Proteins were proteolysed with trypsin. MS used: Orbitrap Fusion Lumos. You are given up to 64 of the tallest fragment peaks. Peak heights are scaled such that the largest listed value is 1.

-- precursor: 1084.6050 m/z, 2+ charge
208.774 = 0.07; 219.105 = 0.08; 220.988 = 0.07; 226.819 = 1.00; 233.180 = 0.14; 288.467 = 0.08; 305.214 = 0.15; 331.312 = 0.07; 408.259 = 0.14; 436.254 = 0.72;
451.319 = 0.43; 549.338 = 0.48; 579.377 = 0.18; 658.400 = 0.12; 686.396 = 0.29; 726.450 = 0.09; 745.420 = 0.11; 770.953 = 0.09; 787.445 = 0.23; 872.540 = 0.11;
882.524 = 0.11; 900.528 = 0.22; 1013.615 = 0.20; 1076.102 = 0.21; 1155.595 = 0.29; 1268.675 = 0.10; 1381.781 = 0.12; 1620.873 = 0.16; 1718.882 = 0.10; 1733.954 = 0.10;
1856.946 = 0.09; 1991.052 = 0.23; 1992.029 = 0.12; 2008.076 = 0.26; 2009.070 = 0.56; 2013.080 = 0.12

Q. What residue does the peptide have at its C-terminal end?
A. Lysine, K.

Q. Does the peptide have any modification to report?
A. Yes, specifically a TMTpro tag on the N-terminus and a TMTpro tag on K13.

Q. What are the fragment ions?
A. 305.21 is whole tag, 408.26 is a1, 436.25 is b1, 451.32 is y1, 549.34 is b2, 579.38 is y2, 658.40 is a3, 686.40 is b3, 726.45 is y3, 787.45 is b4, 882.52 is b5-H2O, 900.53 is b5, 1013.62 is b6, 1155.60 is y7, 1268.68 is y8

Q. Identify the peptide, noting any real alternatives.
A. (tmtpro)-MIHTLLGEENFQK(tmtpro) (confidence 99%)

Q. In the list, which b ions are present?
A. b1, b2, b3, b4, b5 and b6.

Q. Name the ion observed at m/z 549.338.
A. Identity of m/z 549.338: b2 - the first 2 residues (MI), charge 1+.

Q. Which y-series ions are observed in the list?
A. y1, y2, y3, y7 and y8.

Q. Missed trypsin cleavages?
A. Zero missed sites.